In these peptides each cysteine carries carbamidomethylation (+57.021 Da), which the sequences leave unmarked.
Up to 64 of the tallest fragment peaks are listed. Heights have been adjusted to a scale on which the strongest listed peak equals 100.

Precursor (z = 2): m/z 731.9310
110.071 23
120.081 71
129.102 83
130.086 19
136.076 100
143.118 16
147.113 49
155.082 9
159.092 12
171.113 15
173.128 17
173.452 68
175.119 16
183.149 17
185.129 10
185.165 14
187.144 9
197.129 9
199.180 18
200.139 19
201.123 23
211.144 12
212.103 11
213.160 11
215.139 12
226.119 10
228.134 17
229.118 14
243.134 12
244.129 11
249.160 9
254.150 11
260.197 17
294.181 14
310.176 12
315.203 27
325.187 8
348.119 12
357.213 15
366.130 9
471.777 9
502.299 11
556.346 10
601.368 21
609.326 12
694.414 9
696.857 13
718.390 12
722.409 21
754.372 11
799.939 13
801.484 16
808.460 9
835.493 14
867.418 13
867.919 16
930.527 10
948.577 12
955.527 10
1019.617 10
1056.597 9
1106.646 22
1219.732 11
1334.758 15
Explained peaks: [(147.113, "y1"), (294.181, "y2"), (609.326, "y5"), (722.409, "y6"), (835.493, "y7"), (948.577, "y8"), (1019.617, "y9"), (1106.646, "y10"), (1219.732, "y11"), (1334.758, "y12"), (244.129, "b2"), (357.213, "b3"), (1056.597, "b10"), (129.102, "y1-H2O"), (130.086, "y1-NH3"), (601.368, "y11-H2O 2+"), (226.119, "b2-H2O"), (120.081, "imm(F)")]
Match: KDISALLLSDLFK (confidence 0.99)
Modifications: none
Chemical formula: C68H115N15O20
Calculated monoisotopic mass: 1461.8443 Da
Share of listed intensity explained: 36%
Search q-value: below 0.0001
Source protein: Sulfate adenylyltransferase (SMUL_2405, A0AA86AN11)
Organism: Sulfurospirillum multivorans
Order taken from the database: S9-D10
Looks chimeric with: DSYLLYHEELESLVQNIK (3+, m/z 731.71): y2 260.197, b3 366.130, y4 502.299, y7 801.484, y8 930.527

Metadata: Species in the dataset: Sulfurospirillum multivorans and Sulfurospirillum cavolei NBRC 109482. Sample details: material: cells; extract: crude extract, short SDS gel cleanup. The proteins underwent trypsin digestion. These are HCD spectra acquired on Orbitrap Fusion.